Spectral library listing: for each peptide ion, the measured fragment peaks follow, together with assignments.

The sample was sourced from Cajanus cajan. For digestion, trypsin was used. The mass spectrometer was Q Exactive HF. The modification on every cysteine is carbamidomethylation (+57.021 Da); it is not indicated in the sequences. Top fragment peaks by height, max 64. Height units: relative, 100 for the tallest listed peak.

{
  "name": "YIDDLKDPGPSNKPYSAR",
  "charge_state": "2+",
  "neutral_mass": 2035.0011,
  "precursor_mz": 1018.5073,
  "ions": [[136.0757, 5, "Imm-Y"], [175.1191, 3, "y1"], [223.6905, 6], [223.7037, 2], [226.1187, 1], [242.1860, 2, "int. LK"], [249.1596, 12, "a2"], [277.1547, 7, "b2"], [333.1875, 1, "y3"], [344.1454, 8, "int. IDD"], [357.2130, 3, "int. DLK"], [392.1813, 3, "b3"], [454.2296, 1], [472.2409, 4, "int. DDLK"], [507.2089, 18, "b4"], [581.3055, 4, "int. PGPSNK"], [587.2655, 2], [587.3078, 10, "y11^2"], [592.2982, 6, "a5"], [593.3042, 12, "y5"], [620.2938, 3, "b5"], [700.3527, 1, "y13-NH3^2"], [708.8659, 3, "y13^2"], [721.4012, 4, "y6"], [748.3867, 3, "b6"], [765.4067, 4, "y14^2"], [845.4055, 7, "b7-H2O"], [863.4145, 26, "b7"], [880.9362, 1], [1000.4931, 3], [1010.0029, 1, "p-NH3^2"], [1076.5420, 5, "y10"], [1155.5902, 3, "y11-H2O"], [1156.5782, 7, "y11-NH3"], [1173.6012, 100, "y11"], [1270.6217, 1, "y12-H2O"], [1271.6088, 2, "y12-NH3"], [1288.6284, 12, "y12"], [1416.7218, 3, "y13"], [1759.8906, 2]]
}
P(correct): 0.99